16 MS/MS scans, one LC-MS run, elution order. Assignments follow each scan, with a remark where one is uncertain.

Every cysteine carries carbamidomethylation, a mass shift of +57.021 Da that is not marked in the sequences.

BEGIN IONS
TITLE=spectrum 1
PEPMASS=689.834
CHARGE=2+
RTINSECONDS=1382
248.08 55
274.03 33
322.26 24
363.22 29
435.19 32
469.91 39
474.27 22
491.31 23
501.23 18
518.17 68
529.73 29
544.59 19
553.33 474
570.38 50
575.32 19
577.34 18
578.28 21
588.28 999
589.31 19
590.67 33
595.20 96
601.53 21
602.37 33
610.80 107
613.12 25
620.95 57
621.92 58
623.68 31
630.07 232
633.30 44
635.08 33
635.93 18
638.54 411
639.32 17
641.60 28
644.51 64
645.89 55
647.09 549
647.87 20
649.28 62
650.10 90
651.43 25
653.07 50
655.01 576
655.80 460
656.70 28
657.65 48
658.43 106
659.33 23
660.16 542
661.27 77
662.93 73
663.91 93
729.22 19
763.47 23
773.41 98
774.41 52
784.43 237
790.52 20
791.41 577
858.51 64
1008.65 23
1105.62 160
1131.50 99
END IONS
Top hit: unassigned

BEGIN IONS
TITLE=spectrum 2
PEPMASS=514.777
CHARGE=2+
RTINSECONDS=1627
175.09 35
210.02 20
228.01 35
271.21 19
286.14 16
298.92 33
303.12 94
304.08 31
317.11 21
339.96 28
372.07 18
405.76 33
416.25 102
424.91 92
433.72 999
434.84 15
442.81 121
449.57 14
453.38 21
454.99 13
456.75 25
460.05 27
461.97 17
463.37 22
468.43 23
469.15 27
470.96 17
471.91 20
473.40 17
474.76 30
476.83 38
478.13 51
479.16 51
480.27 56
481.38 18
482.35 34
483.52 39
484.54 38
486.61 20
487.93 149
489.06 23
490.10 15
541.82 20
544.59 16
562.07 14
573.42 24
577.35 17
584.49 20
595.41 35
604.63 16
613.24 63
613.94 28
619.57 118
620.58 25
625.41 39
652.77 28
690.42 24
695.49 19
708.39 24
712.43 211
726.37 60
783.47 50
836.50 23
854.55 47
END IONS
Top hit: GSTAS[Dehydrated]QVLQR - 70%
Explained peaks: 175.09 y1 | 303.12 y2 | 416.25 y3 | 712.43 y6 | 783.47 y7 | 442.81 y8²⁺ | 317.11 b4 | 613.24 b7 | 726.37 b8 | 854.55 b9 | 625.41 y5-H2O | 433.72 y8-H2O²⁺ | 228.01 b3-H2O | 708.39 b8-H2O | 836.50 b9-H2O

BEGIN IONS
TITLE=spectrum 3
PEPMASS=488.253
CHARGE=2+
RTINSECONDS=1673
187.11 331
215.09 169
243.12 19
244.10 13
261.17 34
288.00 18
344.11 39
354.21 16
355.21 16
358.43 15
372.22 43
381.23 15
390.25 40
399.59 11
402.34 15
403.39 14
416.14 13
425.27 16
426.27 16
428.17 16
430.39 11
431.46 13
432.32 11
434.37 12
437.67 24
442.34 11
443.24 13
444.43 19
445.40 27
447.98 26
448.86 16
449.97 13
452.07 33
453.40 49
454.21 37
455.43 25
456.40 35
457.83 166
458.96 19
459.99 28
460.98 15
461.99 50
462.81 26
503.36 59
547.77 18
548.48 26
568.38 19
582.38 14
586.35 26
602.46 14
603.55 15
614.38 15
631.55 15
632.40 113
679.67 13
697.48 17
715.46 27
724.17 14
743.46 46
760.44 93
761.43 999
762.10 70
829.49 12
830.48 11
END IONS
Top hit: TIEELQ[Deamidated]NK - 98%
Formula: C41H70N10O17; Calculated mass: 974.4920 Da; Taxon: Homo sapiens; Stretches of unproven order: T1-I2, N7-K8
Explained peaks: 261.17 y2 | 390.25 y3 | 503.36 y4 | 632.40 y5 | 761.43 y6 | 215.09 b2 | 344.11 b3 | 586.35 b5 | 715.46 b6 | 743.46 y6-H2O | 187.11 a2

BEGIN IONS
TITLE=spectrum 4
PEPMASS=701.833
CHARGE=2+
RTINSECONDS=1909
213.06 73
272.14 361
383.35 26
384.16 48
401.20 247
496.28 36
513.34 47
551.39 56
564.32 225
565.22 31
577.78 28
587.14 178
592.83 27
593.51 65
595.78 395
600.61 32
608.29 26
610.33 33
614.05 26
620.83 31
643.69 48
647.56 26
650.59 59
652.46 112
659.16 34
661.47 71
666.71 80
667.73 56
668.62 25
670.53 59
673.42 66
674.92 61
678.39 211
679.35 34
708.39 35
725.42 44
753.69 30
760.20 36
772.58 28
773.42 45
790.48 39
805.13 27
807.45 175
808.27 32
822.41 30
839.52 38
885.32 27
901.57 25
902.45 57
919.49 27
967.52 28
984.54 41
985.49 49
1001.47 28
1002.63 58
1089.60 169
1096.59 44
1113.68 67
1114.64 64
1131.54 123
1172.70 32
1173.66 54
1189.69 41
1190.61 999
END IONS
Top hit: VITN[Ammonia-loss]ANENYEPR - 40%; else VITNAN[Ammonia-loss]ENYEPR - 30%
Explained peaks for the leading candidate: 272.14 y2 | 401.20 y3 | 564.32 y4 | 678.39 y5 | 807.45 y6 | 1089.60 y9 | 1190.61 y10 | 595.78 y10²⁺ | 652.46 y11²⁺ | 213.06 b2 | 725.42 b7 | 839.52 b8 | 1002.63 b9 | 1131.54 b10 | 384.16 y3-NH3 | 790.48 y6-NH3 | 587.14 y10-H2O²⁺ | 708.39 b7-NH3 | 822.41 b8-NH3 | 984.54 b9-H2O | 985.49 b9-NH3 | 1113.68 b10-H2O | 565.22 y4 13C | 679.35 y5 13C | 808.27 y6 13C

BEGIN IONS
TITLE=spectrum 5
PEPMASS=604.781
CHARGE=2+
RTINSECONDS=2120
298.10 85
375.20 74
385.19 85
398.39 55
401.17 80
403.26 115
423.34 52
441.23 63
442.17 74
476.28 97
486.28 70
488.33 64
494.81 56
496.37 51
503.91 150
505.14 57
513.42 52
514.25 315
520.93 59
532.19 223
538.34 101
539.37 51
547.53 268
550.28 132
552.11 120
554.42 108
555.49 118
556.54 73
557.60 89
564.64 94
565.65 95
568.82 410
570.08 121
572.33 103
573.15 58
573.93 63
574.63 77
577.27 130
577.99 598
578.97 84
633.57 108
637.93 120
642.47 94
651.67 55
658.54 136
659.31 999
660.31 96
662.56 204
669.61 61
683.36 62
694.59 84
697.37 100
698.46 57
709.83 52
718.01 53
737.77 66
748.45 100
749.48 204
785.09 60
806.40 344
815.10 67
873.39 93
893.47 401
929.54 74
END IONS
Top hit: DSLSFSNT[Dehydrated]NNK - 60%; else DSLSFS[Dehydrated]NTNNK - 25%
Taxon: Mus musculus
Explained peaks for the leading candidate: 572.33 y5 | 659.31 y6 | 806.40 y7 | 893.47 y8 | 503.91 y9²⁺ | 547.53 y10²⁺ | 403.26 b4 | 550.28 b5 | 441.23 y4-NH3 | 298.10 b3-H2O | 385.19 b4-H2O | 532.19 b5-H2O | 660.31 y6 13C

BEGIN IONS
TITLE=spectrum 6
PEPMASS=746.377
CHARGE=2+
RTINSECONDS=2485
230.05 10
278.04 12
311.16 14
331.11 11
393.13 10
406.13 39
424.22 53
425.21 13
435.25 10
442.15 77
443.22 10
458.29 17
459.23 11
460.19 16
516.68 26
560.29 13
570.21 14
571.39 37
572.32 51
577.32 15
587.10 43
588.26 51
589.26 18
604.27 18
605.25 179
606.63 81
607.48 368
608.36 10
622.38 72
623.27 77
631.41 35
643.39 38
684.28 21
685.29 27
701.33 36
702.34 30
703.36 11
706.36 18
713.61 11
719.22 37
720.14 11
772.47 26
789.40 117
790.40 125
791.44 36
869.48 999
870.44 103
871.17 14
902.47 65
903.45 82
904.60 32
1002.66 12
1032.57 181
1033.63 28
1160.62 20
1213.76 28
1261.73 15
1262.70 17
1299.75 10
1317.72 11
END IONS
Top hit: QTTQ[Deamidated]YPEANALVR - 50%; else Q[Deamidated]TTQYPEANALVR - 40%; else QTTQYPEANALVR isolated at M+1 - 5%
Explained peaks for the leading candidate: 458.29 y4 | 572.32 y5 | 643.39 y6 | 772.47 y7 | 869.48 y8 | 1032.57 y9 | 516.68 y9²⁺ | 623.27 b5 | 442.15 b4-H2O | 605.25 b5-H2O | 902.47 b8-H2O | 903.45 b8-NH3 | 870.44 y8 13C | 904.60 b8-NH3 13C | 1033.63 y9 13C

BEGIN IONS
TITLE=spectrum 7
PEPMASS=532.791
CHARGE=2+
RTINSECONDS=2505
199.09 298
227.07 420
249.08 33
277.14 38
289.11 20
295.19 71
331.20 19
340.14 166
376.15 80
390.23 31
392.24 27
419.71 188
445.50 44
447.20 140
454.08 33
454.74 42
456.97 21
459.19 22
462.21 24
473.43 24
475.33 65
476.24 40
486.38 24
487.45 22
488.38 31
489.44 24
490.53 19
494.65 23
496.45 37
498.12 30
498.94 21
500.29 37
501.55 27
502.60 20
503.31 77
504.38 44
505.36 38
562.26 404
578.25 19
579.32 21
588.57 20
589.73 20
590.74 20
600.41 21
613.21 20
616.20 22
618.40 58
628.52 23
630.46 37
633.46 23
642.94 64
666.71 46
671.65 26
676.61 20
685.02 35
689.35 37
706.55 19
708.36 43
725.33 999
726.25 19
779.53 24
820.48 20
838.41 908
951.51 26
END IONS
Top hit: LLIYS[Formyl]ASNR - 90%
Formula: C47H77N13O15; Calculated mass: 1063.5662 Da; Stretches of unproven order: N8-R9
Explained peaks: 289.11 y2 | 376.15 y3 | 447.20 y4 | 562.26 y5 | 725.33 y6 | 838.41 y7 | 419.71 y7²⁺ | 951.51 y8 | 227.07 b2 | 340.14 b3 | 503.31 b4 | 618.40 b5 | 689.35 b6 | 708.36 y6-NH3 | 820.48 y7-H2O | 600.41 b5-H2O | 199.09 a2 | 475.33 a4 | 726.25 y6 13C

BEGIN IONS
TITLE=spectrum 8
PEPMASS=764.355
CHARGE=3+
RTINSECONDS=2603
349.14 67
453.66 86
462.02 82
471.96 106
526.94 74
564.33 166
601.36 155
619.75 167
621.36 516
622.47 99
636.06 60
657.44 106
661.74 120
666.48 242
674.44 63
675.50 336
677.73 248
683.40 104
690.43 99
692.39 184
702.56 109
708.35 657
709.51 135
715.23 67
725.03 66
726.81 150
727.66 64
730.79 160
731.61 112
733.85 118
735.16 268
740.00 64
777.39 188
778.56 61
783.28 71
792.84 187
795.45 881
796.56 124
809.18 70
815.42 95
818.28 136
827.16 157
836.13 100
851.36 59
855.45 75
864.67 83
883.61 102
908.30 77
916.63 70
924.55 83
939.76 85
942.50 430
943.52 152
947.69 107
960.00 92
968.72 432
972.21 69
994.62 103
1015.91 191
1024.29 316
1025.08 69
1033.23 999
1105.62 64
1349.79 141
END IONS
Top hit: LLEGED[Dehydrated]AHLSSSQFSSGSQSSR - 35%; else LLEGE[Dehydrated]DAHLSSSQFSSGSQSSR - 25%; else LLEGEDAHLS[Dehydrated]SSQFSSGSQSSR - 10%; else LLEGEDAHLSS[Dehydrated]SQFSSGSQSSR - 5%
Explained peaks for the leading candidate: 349.14 y3 | 564.33 y5 | 621.36 y6 | 708.35 y7 | 795.45 y8 | 942.50 y9 | 968.72 y19²⁺ | 1033.23 y20²⁺ | 726.81 y21³⁺ | 1349.79 b13 | 675.50 b13²⁺ | 792.84 b15²⁺ | 836.13 b16²⁺ | 864.67 b17²⁺ | 908.30 b18²⁺ | 972.21 b19²⁺ | 1015.91 b20²⁺ | 690.43 y7-H2O | 777.39 y8-H2O | 924.55 y9-H2O | 657.44 y13-H2O²⁺ | 692.39 b7-H2O | 740.00 b14-H2O²⁺ | 855.45 b17-H2O²⁺ | 471.96 y9²⁺ or b9-H2O²⁺ | 666.48 y13²⁺ or b13-H2O²⁺ | 827.16 y16²⁺ or b16-H2O²⁺ | 622.47 y6 13C | 709.51 y7 13C | 778.56 y8-H2O 13C | 796.56 y8 13C | 943.52 y9 13C

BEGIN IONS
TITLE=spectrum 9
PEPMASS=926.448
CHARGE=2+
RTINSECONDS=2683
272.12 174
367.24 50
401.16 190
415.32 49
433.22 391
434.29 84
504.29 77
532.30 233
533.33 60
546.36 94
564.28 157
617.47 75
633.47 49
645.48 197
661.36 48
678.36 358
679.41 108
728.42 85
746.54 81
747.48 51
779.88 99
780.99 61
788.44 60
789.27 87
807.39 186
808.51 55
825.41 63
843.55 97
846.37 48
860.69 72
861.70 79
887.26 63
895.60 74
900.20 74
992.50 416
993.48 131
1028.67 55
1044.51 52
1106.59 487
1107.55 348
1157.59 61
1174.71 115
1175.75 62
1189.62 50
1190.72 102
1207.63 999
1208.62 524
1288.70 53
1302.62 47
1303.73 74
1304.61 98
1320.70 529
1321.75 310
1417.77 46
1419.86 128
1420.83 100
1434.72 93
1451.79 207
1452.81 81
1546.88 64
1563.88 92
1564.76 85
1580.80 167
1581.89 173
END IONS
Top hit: FEK[Formyl]VITNANENYEPR - 85%
Formula: C81H122N22O28; Calculated mass: 1850.8799 Da; Stretches of unproven order: F1-E2, A8-N9, P14-R15
Explained peaks: 272.12 y2 | 401.16 y3 | 564.28 y4 | 678.36 y5 | 807.39 y6 | 992.50 y8 | 1106.59 y9 | 1207.63 y10 | 1320.70 y11 | 1419.86 y12 | 788.44 y13²⁺ | 433.22 b3 | 532.30 b4 | 645.48 b5 | 746.54 b6 | 860.69 b7 | 1174.71 b10 | 1288.70 b11 | 1451.79 b12 | 1580.80 b13 | 546.36 y4-H2O | 661.36 y5-NH3 | 1189.62 y10-H2O | 1302.62 y11-H2O | 1303.73 y11-NH3 | 415.32 b3-H2O | 728.42 b6-H2O | 843.55 b7-NH3 | 1028.67 b9-NH3 | 1157.59 b10-NH3 | 1434.72 b12-NH3 | 504.29 a4 | 617.47 a5 | 434.29 b3 13C | 533.33 b4 13C | 679.41 y5 13C | 747.48 b6 13C | 808.51 y6 13C | 993.48 y8 13C | 1107.55 y9 13C | 1175.75 b10 13C | 1208.62 y10 13C | 1321.75 y11 13C | 1420.83 y12 13C | 1452.81 b12 13C | 1581.89 b13 13C

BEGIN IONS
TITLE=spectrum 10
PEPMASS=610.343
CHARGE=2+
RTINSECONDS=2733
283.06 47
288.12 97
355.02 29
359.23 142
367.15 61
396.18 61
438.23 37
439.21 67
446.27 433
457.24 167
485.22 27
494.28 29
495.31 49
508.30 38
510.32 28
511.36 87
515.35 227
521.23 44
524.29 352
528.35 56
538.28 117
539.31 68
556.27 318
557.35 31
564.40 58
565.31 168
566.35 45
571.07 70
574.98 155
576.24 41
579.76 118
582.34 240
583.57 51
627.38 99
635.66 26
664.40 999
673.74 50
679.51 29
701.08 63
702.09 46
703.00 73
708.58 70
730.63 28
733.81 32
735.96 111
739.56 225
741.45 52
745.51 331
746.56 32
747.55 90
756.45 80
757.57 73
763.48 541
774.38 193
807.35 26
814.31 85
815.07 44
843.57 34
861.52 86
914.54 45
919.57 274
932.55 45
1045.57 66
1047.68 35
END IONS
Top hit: ATQK[Formyl]VAFSALR - 90%
Formula: C54H90N16O16; Calculated mass: 1218.6721 Da; Stretches of unproven order: none
Explained peaks: 288.12 y2 | 359.23 y3 | 446.27 y4 | 664.40 y6 | 763.48 y7 | 919.57 y8 | 1047.68 y9 | 524.29 y9²⁺ | 574.98 y10²⁺ | 457.24 b4 | 556.27 b5 | 627.38 b6 | 774.38 b7 | 861.52 b8 | 932.55 b9 | 1045.57 b10 | 576.24 y5-NH3 | 515.35 y9-H2O²⁺ | 283.06 b3-H2O | 439.21 b4-H2O | 538.28 b5-H2O | 756.45 b7-H2O | 914.54 b9-H2O | 528.35 a5 | 557.35 b5 13C

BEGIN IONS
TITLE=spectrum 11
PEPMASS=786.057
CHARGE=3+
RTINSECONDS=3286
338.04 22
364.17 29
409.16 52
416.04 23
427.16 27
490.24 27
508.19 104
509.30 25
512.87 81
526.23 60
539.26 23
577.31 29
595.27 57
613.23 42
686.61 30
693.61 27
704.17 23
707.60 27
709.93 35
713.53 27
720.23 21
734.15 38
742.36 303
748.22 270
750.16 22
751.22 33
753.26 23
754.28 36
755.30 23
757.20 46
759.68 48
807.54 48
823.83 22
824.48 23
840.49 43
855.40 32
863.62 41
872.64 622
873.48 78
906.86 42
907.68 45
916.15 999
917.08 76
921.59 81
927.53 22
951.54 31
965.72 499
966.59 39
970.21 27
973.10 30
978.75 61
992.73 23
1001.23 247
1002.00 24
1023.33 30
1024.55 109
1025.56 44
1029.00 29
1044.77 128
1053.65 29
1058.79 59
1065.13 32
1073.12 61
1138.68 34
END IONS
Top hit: no peptide assigned

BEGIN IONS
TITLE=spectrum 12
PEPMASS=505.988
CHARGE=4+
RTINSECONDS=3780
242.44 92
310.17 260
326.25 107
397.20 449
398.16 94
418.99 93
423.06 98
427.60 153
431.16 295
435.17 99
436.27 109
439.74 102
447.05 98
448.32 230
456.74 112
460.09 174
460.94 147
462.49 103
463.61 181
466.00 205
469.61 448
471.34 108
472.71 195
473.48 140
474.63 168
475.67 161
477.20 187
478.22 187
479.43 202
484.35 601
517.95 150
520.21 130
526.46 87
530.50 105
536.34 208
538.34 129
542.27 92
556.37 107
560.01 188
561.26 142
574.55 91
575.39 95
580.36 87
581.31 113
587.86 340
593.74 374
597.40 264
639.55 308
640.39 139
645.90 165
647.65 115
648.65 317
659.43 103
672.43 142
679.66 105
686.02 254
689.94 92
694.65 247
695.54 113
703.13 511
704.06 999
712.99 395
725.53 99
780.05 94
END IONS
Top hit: ELTTEIDNNIEQISSYK with an aluminium ion in place of three protons (+23.958 Da); the site is not settled - 40%
Explained peaks: 310.17 y2 | 397.20 y3 | 484.35 y4 | 597.40 y5 | 725.53 y6 | 648.65 b11²⁺ | 580.36 b5-H2O or y5-NH3 | 398.16 y3 13C

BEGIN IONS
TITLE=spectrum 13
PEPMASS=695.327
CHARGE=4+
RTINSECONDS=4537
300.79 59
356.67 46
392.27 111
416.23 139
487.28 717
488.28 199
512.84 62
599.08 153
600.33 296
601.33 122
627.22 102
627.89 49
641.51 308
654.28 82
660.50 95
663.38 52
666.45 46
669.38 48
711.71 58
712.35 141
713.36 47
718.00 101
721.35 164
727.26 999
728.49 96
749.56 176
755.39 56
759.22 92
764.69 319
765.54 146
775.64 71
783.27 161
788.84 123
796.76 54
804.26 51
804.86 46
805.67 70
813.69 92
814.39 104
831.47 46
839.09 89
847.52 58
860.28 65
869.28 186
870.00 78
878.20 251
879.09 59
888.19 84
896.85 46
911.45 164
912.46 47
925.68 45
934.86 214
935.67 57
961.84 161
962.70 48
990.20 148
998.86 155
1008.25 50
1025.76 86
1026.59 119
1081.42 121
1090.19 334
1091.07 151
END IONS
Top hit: YCM[Oxidation]QLAQIQEMIGSVEEQLAQLR and an aluminium ion in place of three protons (+23.958 Da), position not fixed by the fragments - 90%
Explained peaks: 416.23 y3 | 487.28 y4 | 600.33 y5 | 300.79 y5²⁺ | 627.22 y11²⁺ | 749.56 y13²⁺ | 878.20 y15²⁺ | 934.86 y16²⁺ | 998.86 y17²⁺ | 599.08 b4 | 712.35 b5 | 783.27 b6 | 911.45 b7 | 961.84 b16²⁺ | 1090.19 b18²⁺ | 804.86 y14-H2O²⁺ | 641.51 b10²⁺ or b16³⁺ | 488.28 y4 13C | 601.33 y5 13C | 713.36 b5 13C | 912.46 b7 13C

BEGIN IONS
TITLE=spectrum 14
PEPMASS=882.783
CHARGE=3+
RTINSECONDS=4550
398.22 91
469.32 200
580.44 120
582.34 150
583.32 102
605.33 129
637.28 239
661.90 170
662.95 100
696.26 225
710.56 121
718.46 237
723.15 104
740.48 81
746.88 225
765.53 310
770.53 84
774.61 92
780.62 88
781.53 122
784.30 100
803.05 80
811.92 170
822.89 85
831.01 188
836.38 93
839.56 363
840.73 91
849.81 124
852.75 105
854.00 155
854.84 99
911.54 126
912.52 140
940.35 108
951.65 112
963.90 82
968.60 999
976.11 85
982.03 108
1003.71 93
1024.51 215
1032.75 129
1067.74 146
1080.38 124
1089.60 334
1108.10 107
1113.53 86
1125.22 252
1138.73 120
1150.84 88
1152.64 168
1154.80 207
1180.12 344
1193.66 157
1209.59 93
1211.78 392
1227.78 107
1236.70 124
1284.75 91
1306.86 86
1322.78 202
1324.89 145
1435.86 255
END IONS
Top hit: no peptide assigned

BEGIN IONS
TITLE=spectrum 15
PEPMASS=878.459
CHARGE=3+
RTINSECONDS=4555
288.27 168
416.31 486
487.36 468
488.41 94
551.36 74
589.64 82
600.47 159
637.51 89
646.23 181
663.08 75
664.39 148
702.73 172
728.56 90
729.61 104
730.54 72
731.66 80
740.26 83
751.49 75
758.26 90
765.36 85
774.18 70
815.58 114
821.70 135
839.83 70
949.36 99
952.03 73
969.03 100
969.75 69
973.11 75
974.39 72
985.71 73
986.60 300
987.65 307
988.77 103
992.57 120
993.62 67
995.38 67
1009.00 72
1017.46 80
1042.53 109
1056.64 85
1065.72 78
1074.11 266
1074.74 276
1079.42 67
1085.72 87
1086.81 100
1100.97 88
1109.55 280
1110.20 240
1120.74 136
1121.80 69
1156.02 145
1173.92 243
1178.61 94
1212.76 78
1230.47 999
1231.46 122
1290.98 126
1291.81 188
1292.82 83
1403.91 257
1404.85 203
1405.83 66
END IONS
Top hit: YCVQLSQIQ[Deamidated]GLIGSVEEQLAQLR - 45%; else YCVQLSQIQGLIGSVEEQ[Deamidated]LAQLR - 40%
Explained peaks for the leading candidate: 288.27 y2 | 416.31 y3 | 487.36 y4 | 600.47 y5 | 986.60 y8 | 1085.72 y9 | 821.70 y15²⁺ | 985.71 y18²⁺ | 1042.53 y19²⁺ | 1156.02 y21²⁺ | 551.36 b4 | 664.39 b5 | 751.49 b6 | 992.57 b8 | 1178.61 b10 | 1291.81 b11 | 731.66 b13²⁺ | 1017.46 b18²⁺ | 1074.11 b19²⁺ | 1109.55 b20²⁺ | 1173.92 b21²⁺ | 1230.47 b22²⁺ | 1212.76 y11-NH3 | 663.08 y12-H2O²⁺ | 637.51 b11-H2O²⁺ | 815.58 b15-H2O²⁺ | 728.56 y6 or y13²⁺ | 488.41 y4 13C | 993.62 b8 13C | 1292.82 b11 13C

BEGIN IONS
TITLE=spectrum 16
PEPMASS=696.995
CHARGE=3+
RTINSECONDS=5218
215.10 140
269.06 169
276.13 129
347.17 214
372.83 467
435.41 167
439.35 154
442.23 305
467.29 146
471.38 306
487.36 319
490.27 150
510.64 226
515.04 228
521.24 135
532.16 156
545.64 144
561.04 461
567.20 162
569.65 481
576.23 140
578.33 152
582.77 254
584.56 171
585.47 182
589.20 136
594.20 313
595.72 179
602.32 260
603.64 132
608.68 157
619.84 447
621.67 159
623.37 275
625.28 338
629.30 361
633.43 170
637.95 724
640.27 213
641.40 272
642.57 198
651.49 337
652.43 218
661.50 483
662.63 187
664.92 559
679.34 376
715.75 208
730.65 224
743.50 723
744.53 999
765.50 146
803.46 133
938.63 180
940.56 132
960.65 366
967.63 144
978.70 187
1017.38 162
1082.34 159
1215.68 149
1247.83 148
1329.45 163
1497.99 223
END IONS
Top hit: no reliable match

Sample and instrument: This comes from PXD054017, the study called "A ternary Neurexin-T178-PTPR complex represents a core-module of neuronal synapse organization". Organisms in this study: Mus musculus and Rattus norvegicus. Recorded for this sample: material: brain membrane fraction; genotype: HA-NLGN1 knock-in; treatment: affinity purification with anti-HA-NLGN1; method: Orbitrap Elite, CID top10. Cleaved with trypsin. Fragment masses are of low resolution, good to about 0.5 m/z.